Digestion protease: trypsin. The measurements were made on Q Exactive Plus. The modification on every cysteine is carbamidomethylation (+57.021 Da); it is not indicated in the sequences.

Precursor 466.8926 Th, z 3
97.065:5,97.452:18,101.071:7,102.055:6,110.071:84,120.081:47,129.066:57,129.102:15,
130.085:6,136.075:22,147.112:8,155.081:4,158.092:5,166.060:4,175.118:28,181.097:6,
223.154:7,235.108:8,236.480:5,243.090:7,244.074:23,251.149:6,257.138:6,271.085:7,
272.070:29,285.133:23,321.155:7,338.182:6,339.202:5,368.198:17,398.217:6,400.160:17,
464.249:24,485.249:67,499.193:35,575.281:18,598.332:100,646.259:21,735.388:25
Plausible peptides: {"QCLDFHLFYR": 0.99}
PTMs: only the fixed ones
Theoretical neutral mass: 1397.6550 Da
Precursor error: +0.7 ppm
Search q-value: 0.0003
Observed mass: 1397.656 Da
Marked peaks:
y(4)	598.332
imm. H	110.071
y(3)	485.249
imm. F	120.081
b(4)-H2O	499.193
b(2)-NH3	272.070
y(1)	175.118
y(5)	735.388
internal FH	285.133
imm. Y	136.075
b(5)-H2O	646.259
y(5)++	368.198
internal DFH	400.160
y(2)-NH3	321.155
a(1)	101.071
internal HL-CO	223.154
b(2)-H2O	271.085
internal FHL	398.217
y(2)	338.182
internal FH-CO	257.138
internal HL	251.149
y(1)-NH3	158.092